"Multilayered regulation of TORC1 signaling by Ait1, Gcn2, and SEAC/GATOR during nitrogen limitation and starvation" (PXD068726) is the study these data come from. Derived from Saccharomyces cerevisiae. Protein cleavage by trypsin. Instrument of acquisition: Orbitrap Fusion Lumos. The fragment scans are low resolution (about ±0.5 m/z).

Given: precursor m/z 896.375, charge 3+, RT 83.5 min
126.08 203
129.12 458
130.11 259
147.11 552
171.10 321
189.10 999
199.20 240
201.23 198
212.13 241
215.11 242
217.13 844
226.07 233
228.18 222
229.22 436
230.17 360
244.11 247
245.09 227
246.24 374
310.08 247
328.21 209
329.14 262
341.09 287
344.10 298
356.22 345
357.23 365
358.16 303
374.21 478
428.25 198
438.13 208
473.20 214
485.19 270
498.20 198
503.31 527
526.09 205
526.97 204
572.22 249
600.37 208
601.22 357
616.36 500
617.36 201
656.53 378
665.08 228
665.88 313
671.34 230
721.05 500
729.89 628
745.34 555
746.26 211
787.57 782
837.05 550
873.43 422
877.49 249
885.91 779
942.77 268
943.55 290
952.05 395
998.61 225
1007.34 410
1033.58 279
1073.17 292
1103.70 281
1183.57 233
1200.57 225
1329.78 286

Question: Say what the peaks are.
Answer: y1 +K at 147.11 | y2 +V at 246.24 | y3 +Q at 374.21 | y4 +E at 503.31 | y5 +I at 616.36 | y6 +E at 745.34 | y7 +K at 873.43 | y14²⁺ at 885.91 | y15²⁺ +D at 943.55 | b2 +SE at 217.13 | y1-H2O at 129.12 | y2-H2O at 228.18 | y3-H2O at 356.22 | y3-NH3 at 357.23 | y4-H2O at 485.19 | y10-H3PO4 at 1200.57 | y13-H3PO4²⁺ at 787.57 | y18-H3PO4²⁺ at 1073.17 | a2 at 189.10 | b13-H3PO4²⁺ or y12-H3PO4²⁺ at 729.89 | y5 iso1 at 617.36 | y6 iso1 at 746.26

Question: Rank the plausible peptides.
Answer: SENNDQNDVDEES(+79.97)EEKEIEQVK
Posterior probability: 0.99

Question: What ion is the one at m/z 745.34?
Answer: That's y6 at m/z 745.34, in other words the last 6 residues (EIEQVK), charge 1+.

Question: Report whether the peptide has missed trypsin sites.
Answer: Missed cleavage count: 1; located after K16.

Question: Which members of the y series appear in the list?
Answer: y1, y2, y3, y4, y5, y6, y7, y14 and y15.